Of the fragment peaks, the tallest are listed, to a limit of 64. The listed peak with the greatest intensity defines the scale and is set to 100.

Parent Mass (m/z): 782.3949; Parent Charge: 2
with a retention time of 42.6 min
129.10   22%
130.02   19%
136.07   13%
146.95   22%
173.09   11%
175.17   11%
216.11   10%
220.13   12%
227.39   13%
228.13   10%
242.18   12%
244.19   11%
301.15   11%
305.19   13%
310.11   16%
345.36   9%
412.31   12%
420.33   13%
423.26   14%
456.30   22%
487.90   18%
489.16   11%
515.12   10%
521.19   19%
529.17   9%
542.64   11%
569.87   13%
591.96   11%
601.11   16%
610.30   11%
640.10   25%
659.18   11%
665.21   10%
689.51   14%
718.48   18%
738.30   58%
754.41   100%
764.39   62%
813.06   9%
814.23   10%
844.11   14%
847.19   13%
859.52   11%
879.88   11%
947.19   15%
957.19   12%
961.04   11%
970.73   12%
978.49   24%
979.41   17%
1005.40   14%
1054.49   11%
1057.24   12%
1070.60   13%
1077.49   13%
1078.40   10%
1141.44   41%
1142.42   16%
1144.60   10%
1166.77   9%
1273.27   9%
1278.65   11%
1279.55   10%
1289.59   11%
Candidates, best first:
#1 VSVHYTGWLTDGTK (99%)
Mods: none | Elemental formula: C71H106N18O22 | Monoisotopic mass: 1562.7729 Da | Error: +1.5 ppm | Intensity explained: 25% | Cleavages seen: 8 of 13 | Neutral mass: 1562.775 Da | Stretches of unproven order: V1-S2, T6-L9, G12-T13
Fragment annotation:
129.10   22% [y(1)-18]
130.02   19% [unknown]
136.07   13% [immonium Y]
146.95   22% [y(1)]
173.09   11% [unknown]
175.17   11% [unknown]
216.11   10% [unknown]
220.13   12% [unknown]
227.39   13% [unknown]
228.13   10% [unknown]
242.18   12% [unknown]
244.19   11% [unknown]
301.15   11% [unknown]
305.19   13% [y(3)]
310.11   16% [unknown]
345.36   9% [unknown]
412.31   12% [unknown]
420.33   13% [y(4)]
423.26   14% [b(4)]
456.30   22% [unknown]
487.90   18% [unknown]
489.16   11% [unknown]
515.12   10% [unknown]
521.19   19% [y(5)]
529.17   9% [unknown]
542.64   11% [unknown]
569.87   13% [unknown]
591.96   11% [unknown]
601.11   16% [unknown]
610.30   11% [unknown]
640.10   25% [unknown]
659.18   11% [unknown]
665.21   10% [unknown]
689.51   14% [y(12)^2+]
718.48   18% [unknown]
738.30   58% [unknown]
754.41   100% [unknown]
764.39   62% [unknown]
813.06   9% [unknown]
814.23   10% [unknown]
844.11   14% [unknown]
847.19   13% [unknown]
859.52   11% [unknown]
879.88   11% [unknown]
947.19   15% [unknown]
957.19   12% [unknown]
961.04   11% [unknown]
970.73   12% [unknown]
978.49   24% [y(9)]
979.41   17% [y(9) iso1]
1005.40   14% [unknown]
1054.49   11% [unknown]
1057.24   12% [unknown]
1070.60   13% [unknown]
1077.49   13% [unknown]
1078.40   10% [unknown]
1141.44   41% [y(10)]
1142.42   16% [y(10) iso1]
1144.60   10% [b(10)]
1166.77   9% [unknown]
1273.27   9% [unknown]
1278.65   11% [y(11)]
1279.55   10% [y(11) iso1]
1289.59   11% [unknown]

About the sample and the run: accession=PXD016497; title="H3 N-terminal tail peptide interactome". The sample was taken from Xenopus laevis. Experimental condition: material: egg extract; extract: biotinylated H3.3 N-terminal tail peptide pull-down, streptavidin beads. Protein cleavage by trypsin. Mass spectrometer Orbitrap Fusion, fragmentation HCD. The fragment scans are low resolution (about ±0.5 m/z).